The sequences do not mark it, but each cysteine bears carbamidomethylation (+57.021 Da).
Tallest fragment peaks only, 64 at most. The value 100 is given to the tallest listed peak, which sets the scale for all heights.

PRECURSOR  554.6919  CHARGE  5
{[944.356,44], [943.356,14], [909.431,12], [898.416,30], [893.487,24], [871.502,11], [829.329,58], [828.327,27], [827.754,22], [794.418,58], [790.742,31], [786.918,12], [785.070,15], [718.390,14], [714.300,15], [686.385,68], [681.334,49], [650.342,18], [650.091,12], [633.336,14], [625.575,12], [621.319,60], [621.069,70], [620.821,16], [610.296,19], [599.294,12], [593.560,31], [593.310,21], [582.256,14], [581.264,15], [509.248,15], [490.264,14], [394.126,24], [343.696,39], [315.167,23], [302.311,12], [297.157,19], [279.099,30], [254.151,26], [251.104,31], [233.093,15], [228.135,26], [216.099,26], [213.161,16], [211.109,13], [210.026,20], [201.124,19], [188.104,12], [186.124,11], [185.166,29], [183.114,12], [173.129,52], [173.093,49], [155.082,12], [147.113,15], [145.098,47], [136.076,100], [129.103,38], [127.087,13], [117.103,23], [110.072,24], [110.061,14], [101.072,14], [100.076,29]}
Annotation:
y1 +K 147.113
y4 +TNQ 490.264
y6 +PV 686.385
y6^2 343.696
y8 +GK 871.502
y11^2 +HQE 633.336
y13^2 +AV 718.390
y14^2 +H 786.918
y21^3 790.742
b2 +AT 173.093
b22^3 794.418
y1-H2O 129.103
b2-H2O 155.082
b3-H2O 254.151
a2 145.098
EGK-H2O internal 297.157
EGK internal 315.167
imm. Q 101.072
imm. H 110.072
Rank 1: ATVQGTQHVFQHAVHQEGKPVTNQK
Assignment confidence: very likely
PTMs: none
Chemical formula: C120H189N39O37
Precursor mass error: +4.5 ppm
Organism: Bos taurus
Measured neutral mass: 2768.423 Da
Order taken from the database: A1-T2, V3-Q4, G5-Q11, A13-V14, H15-E17, G18-K19, P20-V21, N23-Q24

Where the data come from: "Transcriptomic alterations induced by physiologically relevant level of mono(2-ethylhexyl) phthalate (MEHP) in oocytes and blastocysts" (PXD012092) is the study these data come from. Taxonomy: Bos taurus. Sample conditions: material: in vitro matured oocytes (pool of 200). Proteolysis was carried out with trypsin. Recorded on Q Exactive.